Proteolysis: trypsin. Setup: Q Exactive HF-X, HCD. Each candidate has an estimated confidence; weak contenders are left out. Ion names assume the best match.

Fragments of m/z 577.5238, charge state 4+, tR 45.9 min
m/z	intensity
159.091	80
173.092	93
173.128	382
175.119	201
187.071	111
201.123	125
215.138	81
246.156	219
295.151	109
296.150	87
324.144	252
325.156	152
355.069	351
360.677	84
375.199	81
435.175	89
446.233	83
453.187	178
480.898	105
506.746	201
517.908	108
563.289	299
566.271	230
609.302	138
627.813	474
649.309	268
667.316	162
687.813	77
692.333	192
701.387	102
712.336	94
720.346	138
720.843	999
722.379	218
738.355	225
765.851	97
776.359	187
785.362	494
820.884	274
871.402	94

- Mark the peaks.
  159.09  W immonium
173.09  int(TA)
175.12  y1
187.07  int(EG)
215.14  int(LT)
246.16  y2
296.15  a2
324.14  b2
325.16  b5-H2O 2+
360.68  b6-H2O 2+
375.20  y3
435.18  b3-H2O
453.19  b3
480.90  y13 3+
506.75  y9 2+
563.29  y10 2+
566.27  b4
627.81  y11 2+
649.31  b5-H2O
667.32  b5
692.33  y12 2+
712.34  y13-NH3 2+
720.35  b6-H2O
720.84  y13 2+
738.36  b6
776.36  y14-H2O 2+
820.88  y15 2+
871.40  y16 2+

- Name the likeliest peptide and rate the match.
  HWELTAEGEEIAREGSHEAR (0.99)